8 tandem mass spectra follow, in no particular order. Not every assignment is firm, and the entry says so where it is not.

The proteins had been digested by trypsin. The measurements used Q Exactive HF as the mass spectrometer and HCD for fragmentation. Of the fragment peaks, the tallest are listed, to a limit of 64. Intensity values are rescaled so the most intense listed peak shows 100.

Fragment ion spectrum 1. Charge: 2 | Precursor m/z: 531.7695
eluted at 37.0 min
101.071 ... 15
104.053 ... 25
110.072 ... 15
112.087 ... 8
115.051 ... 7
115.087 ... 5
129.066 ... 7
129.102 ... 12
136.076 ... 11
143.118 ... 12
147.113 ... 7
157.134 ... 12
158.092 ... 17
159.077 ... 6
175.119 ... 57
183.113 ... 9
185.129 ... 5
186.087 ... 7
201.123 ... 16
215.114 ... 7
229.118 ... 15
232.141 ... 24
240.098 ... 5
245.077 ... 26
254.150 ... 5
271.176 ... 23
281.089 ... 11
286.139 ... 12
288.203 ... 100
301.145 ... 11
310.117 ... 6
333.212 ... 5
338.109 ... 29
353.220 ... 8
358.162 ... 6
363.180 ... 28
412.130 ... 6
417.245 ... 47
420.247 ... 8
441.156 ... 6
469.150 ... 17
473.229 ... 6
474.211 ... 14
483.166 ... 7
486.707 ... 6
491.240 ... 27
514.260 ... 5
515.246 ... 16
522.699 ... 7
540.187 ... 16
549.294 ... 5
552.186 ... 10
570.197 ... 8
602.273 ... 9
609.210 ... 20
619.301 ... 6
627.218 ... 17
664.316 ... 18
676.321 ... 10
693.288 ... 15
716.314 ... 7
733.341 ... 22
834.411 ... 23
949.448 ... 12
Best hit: LN(deam)GIDESSVK
Posterior probability: 0.90
Formula: C44H75N11O19
Matched intensity: 14%
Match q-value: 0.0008
Identified fragments:
129.10: y1-18
147.11: y1
201.12: a2
229.12: b2
286.14: b3
333.21: y3
420.25: y4
514.26: b5
549.29: y5
664.32: y6
834.41: y8
949.45: y9

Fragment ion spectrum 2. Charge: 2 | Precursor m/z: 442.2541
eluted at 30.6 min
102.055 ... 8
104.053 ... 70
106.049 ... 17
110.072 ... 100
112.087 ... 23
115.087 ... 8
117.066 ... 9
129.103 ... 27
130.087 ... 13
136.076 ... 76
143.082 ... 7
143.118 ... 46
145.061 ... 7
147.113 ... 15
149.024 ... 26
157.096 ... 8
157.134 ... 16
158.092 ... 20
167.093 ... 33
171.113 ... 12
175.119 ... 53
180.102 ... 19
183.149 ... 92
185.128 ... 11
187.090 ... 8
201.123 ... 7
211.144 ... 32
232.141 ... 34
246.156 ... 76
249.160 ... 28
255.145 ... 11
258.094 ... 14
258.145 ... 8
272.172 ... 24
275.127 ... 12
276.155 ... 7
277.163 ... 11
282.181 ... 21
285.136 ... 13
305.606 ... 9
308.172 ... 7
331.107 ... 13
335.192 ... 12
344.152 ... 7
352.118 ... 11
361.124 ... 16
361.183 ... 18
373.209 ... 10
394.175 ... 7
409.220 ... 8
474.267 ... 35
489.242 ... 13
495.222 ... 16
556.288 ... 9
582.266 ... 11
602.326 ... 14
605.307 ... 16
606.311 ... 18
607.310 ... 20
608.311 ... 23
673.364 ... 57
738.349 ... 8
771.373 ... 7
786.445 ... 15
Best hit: PIALAGDAR
Posterior probability: 0.99
Formula: C38H66N12O12
Matched intensity: 31%
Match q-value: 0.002
Identified fragments:
112.09: imm(R-17)
158.09: y1-17
175.12: y1
183.15: a2
211.14: b2
246.16: y2
282.18: b3
361.18: y3
489.24: y5
602.33: y6
673.36: y7
786.45: y8

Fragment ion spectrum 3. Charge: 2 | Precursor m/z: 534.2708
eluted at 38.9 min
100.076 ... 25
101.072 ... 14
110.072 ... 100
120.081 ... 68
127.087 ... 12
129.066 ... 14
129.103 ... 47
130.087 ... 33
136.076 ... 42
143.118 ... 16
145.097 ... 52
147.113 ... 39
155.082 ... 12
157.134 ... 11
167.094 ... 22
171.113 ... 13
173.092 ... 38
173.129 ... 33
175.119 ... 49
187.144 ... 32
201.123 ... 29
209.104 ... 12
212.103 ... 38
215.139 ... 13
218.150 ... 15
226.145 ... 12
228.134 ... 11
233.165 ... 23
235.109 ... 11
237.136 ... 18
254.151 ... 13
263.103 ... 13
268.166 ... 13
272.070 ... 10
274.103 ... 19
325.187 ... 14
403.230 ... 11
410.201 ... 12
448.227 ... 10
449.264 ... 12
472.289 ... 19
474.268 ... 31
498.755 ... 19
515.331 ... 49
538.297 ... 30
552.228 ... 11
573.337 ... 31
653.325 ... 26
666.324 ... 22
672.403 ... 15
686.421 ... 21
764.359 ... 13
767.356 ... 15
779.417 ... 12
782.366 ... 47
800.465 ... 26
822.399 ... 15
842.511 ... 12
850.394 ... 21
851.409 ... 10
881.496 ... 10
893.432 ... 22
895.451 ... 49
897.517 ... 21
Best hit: ATLEDLGQAK, carrying a sodium ion in place of a proton (+21.982 Da) at an undetermined site
Posterior probability: 0.90
Identified fragments:
101.07: imm(Q)
129.10: y1-18
130.09: y1-17
145.10: a2
147.11: y1
155.08: b2-18
173.09: b2
201.12: y2-17
218.15: y2
268.17: b3-18
403.23: y4
448.23: y8^2
498.76: y9^2
552.23: b5
653.33: y6
764.36: y7-18
782.37: y7
822.40: a8
850.39: b8
895.45: y8

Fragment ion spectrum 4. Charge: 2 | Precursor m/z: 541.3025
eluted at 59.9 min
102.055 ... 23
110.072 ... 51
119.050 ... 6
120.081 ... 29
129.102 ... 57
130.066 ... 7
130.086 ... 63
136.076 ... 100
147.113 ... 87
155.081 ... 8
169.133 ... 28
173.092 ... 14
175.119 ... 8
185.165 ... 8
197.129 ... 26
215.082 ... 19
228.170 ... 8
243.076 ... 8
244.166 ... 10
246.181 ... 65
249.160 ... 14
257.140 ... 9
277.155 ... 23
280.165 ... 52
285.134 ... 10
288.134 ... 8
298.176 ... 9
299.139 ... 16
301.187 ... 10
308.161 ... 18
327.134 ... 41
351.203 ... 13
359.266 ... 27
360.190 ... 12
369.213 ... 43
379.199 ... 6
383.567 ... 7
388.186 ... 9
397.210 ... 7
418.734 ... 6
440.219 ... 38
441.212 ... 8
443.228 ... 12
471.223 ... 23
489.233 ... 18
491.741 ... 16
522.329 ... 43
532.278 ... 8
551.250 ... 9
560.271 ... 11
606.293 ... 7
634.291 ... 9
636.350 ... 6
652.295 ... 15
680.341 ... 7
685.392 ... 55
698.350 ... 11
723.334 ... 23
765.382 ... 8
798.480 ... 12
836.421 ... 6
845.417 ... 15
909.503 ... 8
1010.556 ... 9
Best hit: AET(-h2o)LYYIVK
Posterior probability: 0.55
Next best: AE(-h2o)TLYYIVK, probability 0.35
Identified fragments under the best match:
102.06: imm(E)
129.10: y1-18
130.09: y1-17
136.08: imm(Y)
147.11: y1
173.09: a2
228.17: y2-18
246.18: y2
359.27: y3
360.19: internal-T(-h2o)LY
369.21: a4
379.20: b4-18
397.21: b4
440.22: internal-LYY
489.23: internal-ET(-h2o)LY
522.33: y4
532.28: a5
560.27: b5
685.39: y5
723.33: b6
798.48: y6
836.42: b7
1010.56: y8

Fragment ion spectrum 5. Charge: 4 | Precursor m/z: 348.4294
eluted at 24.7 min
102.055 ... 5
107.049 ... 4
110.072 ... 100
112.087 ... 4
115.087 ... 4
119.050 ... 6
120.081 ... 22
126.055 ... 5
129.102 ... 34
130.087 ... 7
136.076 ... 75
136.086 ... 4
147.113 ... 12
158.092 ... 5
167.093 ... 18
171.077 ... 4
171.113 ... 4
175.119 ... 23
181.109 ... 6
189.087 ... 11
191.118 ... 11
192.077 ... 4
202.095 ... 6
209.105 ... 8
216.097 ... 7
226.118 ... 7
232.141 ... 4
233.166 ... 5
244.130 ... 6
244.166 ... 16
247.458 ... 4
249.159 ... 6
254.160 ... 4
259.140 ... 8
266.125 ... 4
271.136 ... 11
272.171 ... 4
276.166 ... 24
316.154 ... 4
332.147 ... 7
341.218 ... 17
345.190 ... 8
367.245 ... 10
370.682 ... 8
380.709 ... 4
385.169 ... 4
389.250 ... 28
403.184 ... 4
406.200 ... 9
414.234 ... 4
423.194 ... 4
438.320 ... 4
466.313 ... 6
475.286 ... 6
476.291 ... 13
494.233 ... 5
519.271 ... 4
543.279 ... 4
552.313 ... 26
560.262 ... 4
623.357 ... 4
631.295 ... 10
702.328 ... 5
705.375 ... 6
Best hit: AHH(cam)LDAHYITR
Posterior probability: 0.45
Next best: AH(cam)HLDAHYITR, probability 0.25
Identified fragments under the best match:
110.07: imm(H)
112.09: imm(R-17)
136.08: imm(Y)
158.09: y1-17
175.12: y1
181.11: a2
202.10: b3^2
209.11: b2
259.14: y2-17
276.17: y2
316.15: b5^2
332.15: internal-HH(cam)
345.19: y5^2
380.71: y6^2
385.17: b3-18
389.25: y3
403.18: b3
406.20: b10^3
494.23: internal-H(cam)LDA
552.31: y4
631.30: b5
702.33: b6

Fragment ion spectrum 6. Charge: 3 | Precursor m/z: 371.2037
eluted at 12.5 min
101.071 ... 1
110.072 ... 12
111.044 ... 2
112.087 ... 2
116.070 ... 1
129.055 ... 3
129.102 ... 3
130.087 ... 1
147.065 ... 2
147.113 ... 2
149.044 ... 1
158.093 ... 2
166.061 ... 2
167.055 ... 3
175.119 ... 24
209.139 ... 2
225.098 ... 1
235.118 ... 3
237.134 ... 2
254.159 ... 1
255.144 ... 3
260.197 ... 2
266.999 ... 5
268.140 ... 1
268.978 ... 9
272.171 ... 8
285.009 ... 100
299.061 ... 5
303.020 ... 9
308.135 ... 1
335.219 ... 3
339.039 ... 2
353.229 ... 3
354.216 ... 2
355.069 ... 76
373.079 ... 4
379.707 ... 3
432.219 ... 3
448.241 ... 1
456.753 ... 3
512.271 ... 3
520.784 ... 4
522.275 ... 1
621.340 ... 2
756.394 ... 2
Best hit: AQRPQVQER
Posterior probability: 0.85
Formula: C45H78N18O15
Matched intensity: 14%
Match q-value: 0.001
Identified fragments:
101.07: imm(Q)
112.09: imm(R-17)
158.09: y1-17
175.12: y1
432.22: y3
448.24: y7-17^2
456.75: y7^2
512.27: y8-17^2
520.78: y8^2
756.39: y6

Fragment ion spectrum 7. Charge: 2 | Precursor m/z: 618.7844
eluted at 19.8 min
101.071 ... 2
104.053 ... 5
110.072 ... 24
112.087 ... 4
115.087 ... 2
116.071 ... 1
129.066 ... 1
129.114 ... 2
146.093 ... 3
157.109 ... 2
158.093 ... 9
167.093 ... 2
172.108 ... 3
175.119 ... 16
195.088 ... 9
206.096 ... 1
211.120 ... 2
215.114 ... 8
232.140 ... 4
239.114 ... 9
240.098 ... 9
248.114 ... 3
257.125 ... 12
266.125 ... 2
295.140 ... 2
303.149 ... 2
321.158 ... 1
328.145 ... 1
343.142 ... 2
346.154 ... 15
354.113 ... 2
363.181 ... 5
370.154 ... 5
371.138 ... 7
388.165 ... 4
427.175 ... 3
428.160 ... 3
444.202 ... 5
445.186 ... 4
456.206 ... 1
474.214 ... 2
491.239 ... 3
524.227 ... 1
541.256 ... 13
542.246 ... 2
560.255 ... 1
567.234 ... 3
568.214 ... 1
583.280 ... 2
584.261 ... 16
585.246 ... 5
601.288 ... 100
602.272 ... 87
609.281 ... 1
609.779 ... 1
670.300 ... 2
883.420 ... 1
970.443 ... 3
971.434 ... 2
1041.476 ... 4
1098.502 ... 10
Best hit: HGASNVTC(cam)AYR with an M+1 precursor
Posterior probability: 0.99
Formula: C50H78N18O17S
Matched intensity: 21%
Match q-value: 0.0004
Identified fragments:
110.07: imm(H)
112.09: imm(R-17)
129.11: imm(R)
157.11: y1-18
158.09: y1-17
167.09: a2
175.12: y1
195.09: b2
248.11: b3-18
266.13: b3
321.16: y2-17
609.28: precursor-18^2
609.78: precursor-18^2 13C
670.30: y5
970.44: y8
1041.48: y9
1098.50: y10

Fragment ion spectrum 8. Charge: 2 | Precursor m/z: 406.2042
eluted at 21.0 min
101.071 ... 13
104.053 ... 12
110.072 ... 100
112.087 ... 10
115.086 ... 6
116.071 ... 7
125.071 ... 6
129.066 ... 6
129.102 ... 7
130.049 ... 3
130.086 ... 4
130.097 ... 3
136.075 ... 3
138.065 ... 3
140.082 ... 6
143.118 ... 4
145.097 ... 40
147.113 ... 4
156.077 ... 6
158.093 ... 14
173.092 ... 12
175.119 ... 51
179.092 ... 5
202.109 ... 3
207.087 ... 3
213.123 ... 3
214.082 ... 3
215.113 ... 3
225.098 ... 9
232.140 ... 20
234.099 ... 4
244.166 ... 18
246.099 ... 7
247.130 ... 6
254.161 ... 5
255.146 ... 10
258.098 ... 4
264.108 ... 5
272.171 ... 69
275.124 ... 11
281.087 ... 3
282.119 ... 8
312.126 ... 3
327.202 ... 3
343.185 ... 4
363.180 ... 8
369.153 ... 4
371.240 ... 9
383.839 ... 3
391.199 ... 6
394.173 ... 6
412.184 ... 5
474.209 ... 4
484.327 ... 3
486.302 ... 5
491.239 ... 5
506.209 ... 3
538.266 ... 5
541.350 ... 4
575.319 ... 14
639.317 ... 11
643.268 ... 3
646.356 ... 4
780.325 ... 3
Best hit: TATFM(ox)PK
Posterior probability: 0.85
Formula: C36H58N8O11S
Matched intensity: 22%
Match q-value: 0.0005
Identified fragments:
104.05: imm(M)
129.10: y1-18
130.09: y1-17
145.10: a2
147.11: y1
173.09: b2
244.17: y2
327.20: y3-64
391.20: y3
538.27: y4
575.32: y5-64
639.32: y5
646.36: y6-64